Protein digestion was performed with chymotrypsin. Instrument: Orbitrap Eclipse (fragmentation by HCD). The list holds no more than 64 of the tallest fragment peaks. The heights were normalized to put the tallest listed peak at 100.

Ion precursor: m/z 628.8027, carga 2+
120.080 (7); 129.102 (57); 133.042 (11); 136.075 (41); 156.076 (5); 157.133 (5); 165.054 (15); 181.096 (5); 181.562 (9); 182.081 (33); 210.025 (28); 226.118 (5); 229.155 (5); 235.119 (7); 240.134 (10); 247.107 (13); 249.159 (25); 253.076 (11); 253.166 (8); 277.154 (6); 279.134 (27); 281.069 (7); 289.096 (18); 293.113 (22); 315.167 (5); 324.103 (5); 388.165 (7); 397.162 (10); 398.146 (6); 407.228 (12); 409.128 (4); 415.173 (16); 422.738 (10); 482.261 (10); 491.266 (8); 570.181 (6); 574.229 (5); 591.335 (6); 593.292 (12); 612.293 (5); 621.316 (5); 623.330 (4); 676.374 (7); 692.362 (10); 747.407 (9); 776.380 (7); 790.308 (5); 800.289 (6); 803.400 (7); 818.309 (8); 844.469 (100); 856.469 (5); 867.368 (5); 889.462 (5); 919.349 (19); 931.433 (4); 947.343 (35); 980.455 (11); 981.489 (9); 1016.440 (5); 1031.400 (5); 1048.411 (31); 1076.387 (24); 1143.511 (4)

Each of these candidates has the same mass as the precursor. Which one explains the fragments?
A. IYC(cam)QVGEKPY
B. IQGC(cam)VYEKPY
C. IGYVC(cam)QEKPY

Candidate A: IYC(cam)QVGEKPY.

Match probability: 99%
Fragment matches: imm C(cam) 133.042, imm Y 136.075, y1 182.081, a2 249.159, b2 277.154, y2 279.134, GEK internal 315.167, C(cam)QV internal 388.165, y3 407.228, y5 593.292, y6 692.362, y8 980.455, y9 1143.511